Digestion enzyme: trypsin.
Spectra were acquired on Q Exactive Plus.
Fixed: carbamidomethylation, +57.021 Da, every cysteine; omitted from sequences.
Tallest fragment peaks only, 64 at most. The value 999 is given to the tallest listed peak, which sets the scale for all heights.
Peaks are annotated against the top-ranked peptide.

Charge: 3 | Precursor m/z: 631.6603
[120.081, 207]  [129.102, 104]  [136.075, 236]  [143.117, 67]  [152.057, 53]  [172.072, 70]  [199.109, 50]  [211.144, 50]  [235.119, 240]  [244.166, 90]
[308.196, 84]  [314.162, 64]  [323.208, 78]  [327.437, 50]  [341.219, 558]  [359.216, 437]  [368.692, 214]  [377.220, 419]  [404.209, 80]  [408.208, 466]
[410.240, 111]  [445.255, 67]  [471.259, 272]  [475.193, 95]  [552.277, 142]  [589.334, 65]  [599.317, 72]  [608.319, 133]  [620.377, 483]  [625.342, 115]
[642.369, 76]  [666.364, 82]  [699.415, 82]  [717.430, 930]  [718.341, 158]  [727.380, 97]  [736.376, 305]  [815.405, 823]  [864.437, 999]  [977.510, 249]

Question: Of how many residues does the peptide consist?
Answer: Length: 17 residues.

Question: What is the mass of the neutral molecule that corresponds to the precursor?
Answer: The neutral mass is 1891.959 Da, from (m/z − 1.00728) × 3.

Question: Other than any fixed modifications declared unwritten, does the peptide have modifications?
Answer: Yes. Present: phosphorylation on S14.

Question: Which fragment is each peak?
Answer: 244.166 y2 +PK, 341.219 y3 +P, 815.405 y7, 408.208 y7^2, 235.119 b2 +HP, 445.255 b4 +PL, 608.319 b5 +Y, 736.376 b6 +Q, 368.692 b6^2, 404.209 b7^2 +A, 864.437 b8 +G, 977.510 b9 +L, 129.102 y1-H2O, 323.208 y3-H2O, 410.240 y4-H3PO4, 620.377 y6-H3PO4, 717.430 y7-H3PO4, 359.216 y7-H3PO4^2, 314.162 b3-H2O, 199.109 internal TP, 211.144 internal PL, 308.196 internal PPL, 471.259 internal PPLY, 475.193 internal PPLS(+79.97), 599.317 internal PPLYQ, 136.075 Imm-Y

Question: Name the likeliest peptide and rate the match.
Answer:
- HPPLYQAGLTPPLS(+79.97)PPK - confident

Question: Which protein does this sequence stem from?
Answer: Proline-rich protein 12 (PRR12, Q9ULL5), residues 1295 to 1311.